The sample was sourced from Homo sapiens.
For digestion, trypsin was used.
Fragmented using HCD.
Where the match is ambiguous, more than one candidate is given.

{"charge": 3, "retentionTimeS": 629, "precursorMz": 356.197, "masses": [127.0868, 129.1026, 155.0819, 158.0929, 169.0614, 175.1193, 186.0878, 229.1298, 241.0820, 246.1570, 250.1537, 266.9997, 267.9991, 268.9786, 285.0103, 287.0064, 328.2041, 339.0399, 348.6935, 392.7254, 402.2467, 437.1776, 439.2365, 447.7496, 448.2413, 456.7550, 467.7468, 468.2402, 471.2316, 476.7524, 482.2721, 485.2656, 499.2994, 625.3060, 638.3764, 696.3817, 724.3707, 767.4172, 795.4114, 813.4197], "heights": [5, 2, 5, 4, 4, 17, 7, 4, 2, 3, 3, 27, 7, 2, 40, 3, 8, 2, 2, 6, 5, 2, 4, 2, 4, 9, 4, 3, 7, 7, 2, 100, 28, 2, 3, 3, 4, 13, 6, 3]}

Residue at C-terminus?
The residue is arginine (R).

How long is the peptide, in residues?
A total of 10 residues.

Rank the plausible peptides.
1) PGQERPGVAR (confidence 99%)

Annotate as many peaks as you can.
y1: 175.1193
y2: 246.1570
y4: 402.2467
y5: 499.2994
y5^2+: 250.1537
y6^2+: 328.2041
y7^2+: 392.7254
y8^2+: 456.7550
y9^2+: 485.2656
b2: 155.0819
y1-17: 158.0929
y2-17: 229.1298
y5-17: 482.2721
y6-17: 638.3764
y7-17: 767.4172
y8-18^2+: 447.7496
y8-17^2+: 448.2413
y9-17^2+: 476.7524
a2: 127.0868
int(GQ): 186.0878
int(GQER): 471.2316